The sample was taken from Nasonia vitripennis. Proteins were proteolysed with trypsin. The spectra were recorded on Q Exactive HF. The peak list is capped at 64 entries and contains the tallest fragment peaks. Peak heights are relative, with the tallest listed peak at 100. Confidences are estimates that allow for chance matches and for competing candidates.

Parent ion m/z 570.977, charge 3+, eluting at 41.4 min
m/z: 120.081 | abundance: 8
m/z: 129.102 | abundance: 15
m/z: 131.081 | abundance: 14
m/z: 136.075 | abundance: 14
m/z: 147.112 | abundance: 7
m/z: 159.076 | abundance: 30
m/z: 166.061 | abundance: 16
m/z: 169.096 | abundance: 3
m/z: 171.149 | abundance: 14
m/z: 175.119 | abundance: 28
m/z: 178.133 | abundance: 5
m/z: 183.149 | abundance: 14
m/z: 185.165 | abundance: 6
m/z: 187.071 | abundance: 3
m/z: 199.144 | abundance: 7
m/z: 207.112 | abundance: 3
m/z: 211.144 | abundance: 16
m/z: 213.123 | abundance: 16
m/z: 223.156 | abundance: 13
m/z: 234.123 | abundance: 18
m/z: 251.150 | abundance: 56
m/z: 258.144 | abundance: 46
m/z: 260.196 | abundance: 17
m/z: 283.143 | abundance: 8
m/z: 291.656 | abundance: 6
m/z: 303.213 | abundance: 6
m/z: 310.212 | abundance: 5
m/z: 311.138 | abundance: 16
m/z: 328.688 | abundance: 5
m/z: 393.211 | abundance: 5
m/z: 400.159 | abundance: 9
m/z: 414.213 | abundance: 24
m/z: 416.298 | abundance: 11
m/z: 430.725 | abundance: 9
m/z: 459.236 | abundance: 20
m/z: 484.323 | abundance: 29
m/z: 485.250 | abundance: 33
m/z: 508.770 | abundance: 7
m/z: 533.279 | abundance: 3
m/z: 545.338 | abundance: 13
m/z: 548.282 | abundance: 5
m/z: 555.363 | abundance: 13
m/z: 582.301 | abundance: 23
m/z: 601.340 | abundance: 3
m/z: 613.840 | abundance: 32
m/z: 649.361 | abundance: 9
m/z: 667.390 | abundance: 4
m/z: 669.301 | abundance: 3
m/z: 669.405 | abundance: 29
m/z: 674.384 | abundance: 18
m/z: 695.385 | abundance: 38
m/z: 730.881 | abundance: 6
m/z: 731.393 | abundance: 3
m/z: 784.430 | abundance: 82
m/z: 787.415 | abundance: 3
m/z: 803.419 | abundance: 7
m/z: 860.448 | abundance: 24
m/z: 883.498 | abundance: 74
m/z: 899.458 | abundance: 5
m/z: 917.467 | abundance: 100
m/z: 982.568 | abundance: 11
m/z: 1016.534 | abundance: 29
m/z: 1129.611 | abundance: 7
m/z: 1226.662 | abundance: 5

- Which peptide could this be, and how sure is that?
    LHYAPLVGGEEELKR (confidence 99%)

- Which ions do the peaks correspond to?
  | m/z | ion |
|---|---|
| 175.119 | y1 +R |
| 303.213 | y2 +K |
| 416.298 | y3 +L |
| 545.338 | y4 +E |
| 674.384 | y5 +E |
| 803.419 | y6 +E |
| 860.448 | y7 +G |
| 430.725 | y7^2 |
| 917.467 | y8 +G |
| 459.236 | y8^2 |
| 1016.534 | y9 +V |
| 508.770 | y9^2 |
| 1129.611 | y10 +L |
| 1226.662 | y11 +P |
| 613.840 | y11^2 |
| 649.361 | y12^2 +A |
| 730.881 | y13^2 +Y |
| 533.279 | y14^3 +H |
| 251.150 | b2 +LH |
| 414.213 | b3 +Y |
| 485.250 | b4 +A |
| 582.301 | b5 +P |
| 291.656 | b5^2 |
| 695.385 | b6 +L |
| 328.688 | y5-18^2 |
| 393.211 | y6-18^2 |
| 899.458 | y8-18 |
| 234.123 | b4-18^2 |
| 223.156 | a2 |
| 667.390 | a6 |
| 159.076 | GE-28 internal |
| 169.096 | AP internal |
| 183.149 | PL-28 internal |
| 187.071 | GE internal |
| 211.144 | PL internal |
| 310.212 | PLV internal |
| 136.075 | immonium Y |